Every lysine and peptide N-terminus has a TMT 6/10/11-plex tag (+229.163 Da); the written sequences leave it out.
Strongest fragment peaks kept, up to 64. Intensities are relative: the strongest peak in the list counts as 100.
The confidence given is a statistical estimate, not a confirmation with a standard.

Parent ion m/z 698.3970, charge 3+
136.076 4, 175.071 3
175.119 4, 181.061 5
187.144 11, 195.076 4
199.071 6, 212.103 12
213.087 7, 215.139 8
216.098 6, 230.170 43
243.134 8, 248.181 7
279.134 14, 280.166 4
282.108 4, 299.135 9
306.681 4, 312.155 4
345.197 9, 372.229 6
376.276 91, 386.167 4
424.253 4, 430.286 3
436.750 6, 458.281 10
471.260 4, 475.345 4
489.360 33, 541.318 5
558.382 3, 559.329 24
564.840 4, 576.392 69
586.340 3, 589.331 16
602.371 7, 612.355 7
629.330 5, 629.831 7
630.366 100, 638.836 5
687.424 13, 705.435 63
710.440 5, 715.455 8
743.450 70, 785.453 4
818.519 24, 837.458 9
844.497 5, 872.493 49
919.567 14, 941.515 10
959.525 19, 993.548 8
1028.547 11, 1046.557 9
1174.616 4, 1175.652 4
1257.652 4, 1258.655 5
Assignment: DLTAIESSQTLESLK (confidence 0.99)
PTMs: only the fixed ones
Calculated mass: 2092.1669 Da
Explained intensity: 80%
Bond coverage: 14 of 14
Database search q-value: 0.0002
Stretches of unproven order: none
Ions assigned:
175.07 int(SS)
187.14 int(LT-CO)
215.14 int(LT)
216.10 int(SQ)
230.17 tag ion
243.13 int(IE)
345.20 b(1)
376.28 y(1)
430.29 a(2)
458.28 b(2)
489.36 y(2)
541.32 b(3)-H2O
558.38 y(3)-H2O
559.33 b(3)
576.39 y(3)
602.37 a(4)
612.36 b(4)-H2O
630.37 b(4)
687.42 y(4)-H2O
705.44 y(4)
715.46 a(5)
743.45 b(5)
818.52 y(5)
844.50 a(6)
872.49 b(6)
919.57 y(6)
941.52 b(7)-H2O
959.53 b(7)
1028.55 b(8)-H2O
1046.56 b(8)
1174.62 b(9)
1257.65 b(10)-H2O
1258.66 b(10)-H2O M+1

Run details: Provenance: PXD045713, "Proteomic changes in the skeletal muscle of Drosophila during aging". Species: Drosophila melanogaster. Sample conditions: run type: fraction series; strain: w1118; material: thorax (skeletal muscle), male; mixed conditions: age 1 week and 8 weeks; fraction: 15. The protein sample was treated with trypsin for digestion. The spectra come from Orbitrap Fusion, and fragmentation was by HCD.